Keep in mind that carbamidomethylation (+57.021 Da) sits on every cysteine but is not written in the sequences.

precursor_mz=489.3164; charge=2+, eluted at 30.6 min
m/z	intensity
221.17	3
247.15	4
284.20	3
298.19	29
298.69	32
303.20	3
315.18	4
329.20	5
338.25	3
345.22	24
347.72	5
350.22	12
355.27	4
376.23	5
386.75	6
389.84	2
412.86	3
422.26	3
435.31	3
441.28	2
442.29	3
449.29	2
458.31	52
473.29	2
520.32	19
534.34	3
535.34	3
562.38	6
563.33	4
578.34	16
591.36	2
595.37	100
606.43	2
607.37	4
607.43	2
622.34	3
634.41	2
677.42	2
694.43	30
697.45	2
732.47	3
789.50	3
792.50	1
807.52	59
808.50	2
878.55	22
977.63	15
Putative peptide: VALVHLVAR 99%
Calculated monoisotopic mass: 976.6182 Da; Precursor mass error: +0.1 ppm; Cleavages seen: 7 of 8; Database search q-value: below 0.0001; Taxon: Caulobacter vibrioides
Peak labels:
221.17	3	?
247.15	4	?
284.20	3	b3
298.19	29	y5^2+
298.69	32	?
303.20	3	?
315.18	4	?
329.20	5	?
338.25	3	?
345.22	24	y3
347.72	5	y6^2+
350.22	12	internal LVH
355.27	4	?
376.23	5	?
386.75	6	?
389.84	2	?
412.86	3	?
422.26	3	?
435.31	3	?
441.28	2	y4-NH3
442.29	3	?
449.29	2	?
458.31	52	y4
473.29	2	?
520.32	19	b5
534.34	3	?
535.34	3	?
562.38	6	?
563.33	4	?
578.34	16	y5-NH3
591.36	2	?
595.37	100	y5
606.43	2	?
607.37	4	?
607.43	2	?
622.34	3	?
634.41	2	?
677.42	2	y6-NH3
694.43	30	y6
697.45	2	?
732.47	3	b7
789.50	3	?
792.50	1	?
807.52	59	y7
808.50	2	?
878.55	22	y8
977.63	15	precursor

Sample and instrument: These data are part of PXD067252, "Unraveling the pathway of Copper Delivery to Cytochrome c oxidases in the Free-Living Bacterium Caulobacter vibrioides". This sample is of Caulobacter vibrioides NA1000 origin. Sample details: strain: NA1000; material: whole cells. enzyme=trypsin. Note that the instrument was timsTOF Pro.